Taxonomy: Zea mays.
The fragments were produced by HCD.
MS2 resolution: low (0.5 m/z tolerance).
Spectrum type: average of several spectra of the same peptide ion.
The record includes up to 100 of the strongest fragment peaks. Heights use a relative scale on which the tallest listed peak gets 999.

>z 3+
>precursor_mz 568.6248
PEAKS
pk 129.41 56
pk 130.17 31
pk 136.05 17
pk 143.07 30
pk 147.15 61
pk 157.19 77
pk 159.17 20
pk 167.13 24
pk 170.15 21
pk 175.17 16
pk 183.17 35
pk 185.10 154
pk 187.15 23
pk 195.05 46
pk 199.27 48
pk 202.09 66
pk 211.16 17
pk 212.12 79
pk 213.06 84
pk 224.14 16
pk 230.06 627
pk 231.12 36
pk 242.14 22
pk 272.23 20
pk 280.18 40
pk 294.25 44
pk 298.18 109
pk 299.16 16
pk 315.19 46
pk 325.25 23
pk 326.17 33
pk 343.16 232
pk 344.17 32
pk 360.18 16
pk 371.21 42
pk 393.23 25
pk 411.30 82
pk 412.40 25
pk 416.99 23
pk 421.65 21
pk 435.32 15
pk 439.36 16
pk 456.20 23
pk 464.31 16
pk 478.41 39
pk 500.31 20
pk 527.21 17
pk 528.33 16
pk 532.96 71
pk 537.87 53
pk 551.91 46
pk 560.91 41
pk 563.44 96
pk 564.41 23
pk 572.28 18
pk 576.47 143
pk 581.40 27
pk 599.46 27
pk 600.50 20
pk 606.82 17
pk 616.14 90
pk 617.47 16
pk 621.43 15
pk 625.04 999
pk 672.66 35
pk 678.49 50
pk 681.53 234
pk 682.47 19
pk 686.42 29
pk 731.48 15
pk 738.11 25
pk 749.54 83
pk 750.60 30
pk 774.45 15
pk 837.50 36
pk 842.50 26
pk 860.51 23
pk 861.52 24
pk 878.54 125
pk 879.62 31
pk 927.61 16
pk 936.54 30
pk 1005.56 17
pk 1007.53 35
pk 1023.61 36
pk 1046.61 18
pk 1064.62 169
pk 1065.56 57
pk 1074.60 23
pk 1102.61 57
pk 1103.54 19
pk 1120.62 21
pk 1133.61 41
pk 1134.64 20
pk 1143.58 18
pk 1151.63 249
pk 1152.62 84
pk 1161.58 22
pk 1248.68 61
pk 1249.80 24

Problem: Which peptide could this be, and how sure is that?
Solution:
* DNLLPSGEEADRLFK (very high, 99%)

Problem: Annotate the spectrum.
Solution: y11++ at 625.04, b2+ at 230.06, y10+ at 1151.63, y12++ at 681.53, b3+ at 343.16, y9+ at 1064.62, y10++ at 576.47, y7+ at 878.54, y4+ at 563.44, y11-H2O++ at 616.14, y10+ M+1 at 1152.62, b2-NH3+ at 213.06, y6+ at 749.54, y11-H2O+++ or y11-NH3+++ at 411.30, b2-H2O+ at 212.12, y9++ at 532.96, a2+ at 202.09, y1+ at 147.15, y11+ at 1248.68, y9+ M+1 at 1065.56, y5+ at 678.49, a3+ at 315.19, y2+ at 294.25, y10-H2O+ at 1133.61, b9++ at 478.41, y8+ at 1007.53, b3-NH3+ at 326.17, y7+ M+1 at 879.62, y6+ M+1 at 750.60, y13++ at 738.11, y11+ M+1 at 1249.80, y7-NH3+ at 861.52, y7-H2O+ at 860.51, y4+ M+1 at 564.41, b3-H2O+ at 325.25, y10-H2O+ M+1 at 1134.64

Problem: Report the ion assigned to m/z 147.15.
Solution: Peak m/z 147.15 -> y1+: the last residue (K), charge 1+.

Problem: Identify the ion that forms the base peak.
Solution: Assignment for m/z 625.04: y11++, i.e. the last 11 residues (PSGEEADRLFK), charge 2+.